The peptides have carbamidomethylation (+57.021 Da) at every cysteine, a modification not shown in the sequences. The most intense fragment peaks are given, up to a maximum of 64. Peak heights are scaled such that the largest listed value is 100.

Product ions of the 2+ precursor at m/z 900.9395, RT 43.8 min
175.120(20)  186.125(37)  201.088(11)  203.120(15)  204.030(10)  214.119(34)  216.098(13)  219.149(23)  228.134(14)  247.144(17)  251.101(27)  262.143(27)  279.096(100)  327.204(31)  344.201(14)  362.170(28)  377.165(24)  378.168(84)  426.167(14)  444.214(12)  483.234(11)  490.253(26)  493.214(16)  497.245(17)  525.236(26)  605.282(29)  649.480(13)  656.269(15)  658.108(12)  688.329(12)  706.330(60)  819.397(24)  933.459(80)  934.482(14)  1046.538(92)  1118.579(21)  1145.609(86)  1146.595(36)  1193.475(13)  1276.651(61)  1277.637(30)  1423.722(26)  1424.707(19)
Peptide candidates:
1) YDVFMVINITDIDDK | 0.99
Mods: none
Calculated mass: 1799.8652 Da
Precursor mass error: -0.4 ppm
Backbone bonds with an ion: 12 of 14
Order not fixed by the main ion series: Y1-D2, D14-K15
Matched peaks: y2 (262.143), y3 (377.165), y4 (490.253), y5 (605.282), y6 (706.330), y7 (819.397), y8 (933.459), y9 (1046.538), y10 (1145.609), y11 (1276.651), y12 (1423.722), b2 (279.096), b3 (378.168), b4 (525.236), b5 (656.269), b12 (1424.707), a2 (251.101), a4 (497.245), internal VF-CO (219.149), internal IN (228.134), internal VF (247.144), internal VIN (327.204), internal MVI (344.201), internal DVF (362.170), internal NITD (444.214), internal DVFM (493.214)

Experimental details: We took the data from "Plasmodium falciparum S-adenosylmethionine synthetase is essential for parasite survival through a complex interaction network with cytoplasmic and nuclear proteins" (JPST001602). The study characterises S-adenosylmethionine synthetase (PfSAMS) of Plasmodium falciparum with a conditional knockdown and proximity-dependent biotin identification (BioID). Parasite lines expressing PfSAMS fused to GFP-BirA were biotin-labelled, and biotinylated proteins from schizonts or gametocytes were enriched on streptavidin and compared with controls to define the PfSAMS interaction network. Experimental condition: organism: Plasmodium falciparum; strain: NF54; extract: streptavidin pull-down of biotinylated proteins; method: nanoLC-MS/MS Orbitrap Exploris 480 DDA positive mode. Proteolysis: trypsin. Which fragmentation method? HCD.